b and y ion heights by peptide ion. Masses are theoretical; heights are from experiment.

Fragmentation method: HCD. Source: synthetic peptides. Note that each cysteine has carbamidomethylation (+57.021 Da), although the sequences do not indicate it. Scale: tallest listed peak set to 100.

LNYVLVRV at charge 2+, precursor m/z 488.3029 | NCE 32
118.086[3.0%] (y1)
228.134[57.0%] (b2)
274.187[10.0%] (y2)
373.256[17.0%] (y3)
391.198[14.0%] (b3)
486.340[100.0%] (y4)
490.266[1.0%] (b4)
585.408[62.0%] (y5)
748.472[97.0%] (y6)
862.515[36.0%] (y7)

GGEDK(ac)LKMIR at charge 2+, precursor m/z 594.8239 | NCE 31
115.050[7.0%] (b2)
175.119[23.0%] (y1)
244.093[100.0%] (b3)
288.203[18.0%] (y2)
359.120[4.0%] (b4)
415.768[18.0%] (y6(2+))
419.243[33.0%] (y3)
473.281[20.0%] (y7(2+))
529.225[6.0%] (b5)
537.802[10.0%] (y8(2+))
547.338[39.0%] (y4)
566.313[13.0%] (y9(2+))
642.309[6.0%] (b6)
660.423[30.0%] (y5)
830.528[10.0%] (y6)
901.445[5.0%] (b8)
945.555[13.0%] (y7)
1014.529[4.0%] (b9)

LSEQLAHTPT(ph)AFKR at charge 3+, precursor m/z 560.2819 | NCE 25
175.119[8.0%] (y1)
201.123[36.0%] (b2)
261.163[2.0%] (y4(2+))
330.166[4.0%] (b3)
440.730[5.0%] (b8(2+))
450.721[6.0%] (y7(2+))
458.225[10.0%] (b4)
519.250[13.0%] (y8(2+))
521.319[4.0%] (y4)
554.769[24.0%] (y9(2+))
571.309[6.0%] (b5)
611.311[27.0%] (y10(2+))
675.340[18.0%] (y11(2+))
702.333[4.0%] (y5)
739.861[67.0%] (y12(2+))
783.377[100.0%] (y13(2+))
799.386[6.0%] (y6)
900.434[4.0%] (y7)

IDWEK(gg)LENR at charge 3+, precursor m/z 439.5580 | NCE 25
175.119[10.0%] (y1)
229.118[48.0%] (b2)
289.162[41.0%] (y2)
387.217[30.0%] (y5(2+))
393.693[7.0%] (b5(2+))
415.198[5.0%] (b3)
418.204[100.0%] (y3)
451.738[14.0%] (y6(2+))
531.289[86.0%] (y4)
544.240[10.0%] (b4)
544.778[95.0%] (y7(2+))
602.291[75.0%] (y8(2+))
773.426[36.0%] (y5)
786.378[14.0%] (b5)
902.469[35.0%] (y6)

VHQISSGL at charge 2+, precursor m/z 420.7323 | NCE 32
132.102[86.0%] (y1)
189.123[61.0%] (y2)
237.135[75.0%] (b2)
276.155[8.0%] (y3)
365.193[100.0%] (b3)
478.277[25.0%] (b4)
565.309[7.0%] (b5)
604.330[2.0%] (y6)
709.363[8.0%] (b7)

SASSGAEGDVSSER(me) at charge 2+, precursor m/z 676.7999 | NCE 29
159.076[24.0%] (b2)
189.135[4.0%] (y1)
246.108[11.0%] (b3)
318.177[2.0%] (y2)
333.140[3.0%] (b4)
390.162[3.0%] (b5)
405.209[6.0%] (y3)
461.199[7.0%] (b6)
492.241[34.0%] (y4)
510.733[3.0%] (y10(2+))
554.249[8.0%] (y11(2+))
590.242[5.0%] (b7)
591.310[21.0%] (y5)
597.765[19.0%] (y12(2+))
706.337[18.0%] (y6)
762.290[2.0%] (b9)
763.358[100.0%] (y7)
892.401[82.0%] (y8)
963.438[33.0%] (y9)
1020.459[66.0%] (y10)
1107.491[31.0%] (y11)
1194.523[20.0%] (y12)

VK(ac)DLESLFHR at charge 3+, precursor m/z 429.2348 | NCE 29
156.593[9.0%] (y2(2+))
175.119[33.0%] (y1)
230.127[17.0%] (y3(2+))
270.181[28.0%] (b2)
286.669[3.0%] (y4(2+))
312.178[41.0%] (y2)
330.185[10.0%] (y5(2+))
385.208[14.0%] (b3)
394.706[5.0%] (y6(2+))
451.248[6.0%] (y7(2+))
459.246[100.0%] (y3)
498.292[15.0%] (b4)
508.762[23.0%] (y8(2+))
572.330[26.0%] (y4)
593.814[21.0%] (y9(2+))
627.335[10.0%] (b5)
659.362[58.0%] (y5)
714.367[5.0%] (b6)
788.405[43.0%] (y6)
901.489[12.0%] (y7)
1016.516[9.0%] (y8)

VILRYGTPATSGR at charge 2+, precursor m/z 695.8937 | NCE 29
175.119[49.0%] (y1)
213.160[61.0%] (b2)
232.140[10.0%] (y2)
319.172[10.0%] (y3)
420.220[7.0%] (y4)
482.345[50.0%] (b4)
486.287[6.0%] (b9(2+))
533.275[13.0%] (y10(2+))
588.310[62.0%] (y6)
589.817[22.0%] (y11(2+))
645.408[7.0%] (b5)
689.358[19.0%] (y7)
702.430[6.0%] (b6)
746.379[67.0%] (y8)
803.477[47.0%] (b7)
909.442[100.0%] (y9)
971.567[27.0%] (b9)
1072.615[20.0%] (b10)
1159.647[13.0%] (b11)
1216.668[24.0%] (b12)

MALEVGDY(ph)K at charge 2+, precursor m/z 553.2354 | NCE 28
147.113[3.0%] (y1)
203.085[70.0%] (b2)
316.169[26.0%] (b3)
390.142[37.0%] (y2)
445.212[18.0%] (b4)
452.197[9.0%] (y7(2+))
505.169[9.0%] (y3)
544.280[2.0%] (b5)
562.191[79.0%] (y4)
661.259[100.0%] (y5)
790.302[48.0%] (y6)
903.386[72.0%] (y7)
974.423[38.0%] (y8)

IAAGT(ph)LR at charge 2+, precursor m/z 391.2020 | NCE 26
175.119[18.0%] (y1)
185.128[65.0%] (b2)
256.166[3.0%] (b3)
288.203[36.0%] (y2)
299.141[4.0%] (y5(2+))
334.660[3.0%] (y6(2+))
469.217[1.0%] (y3)
526.238[11.0%] (y4)
597.276[90.0%] (y5)
668.313[100.0%] (y6)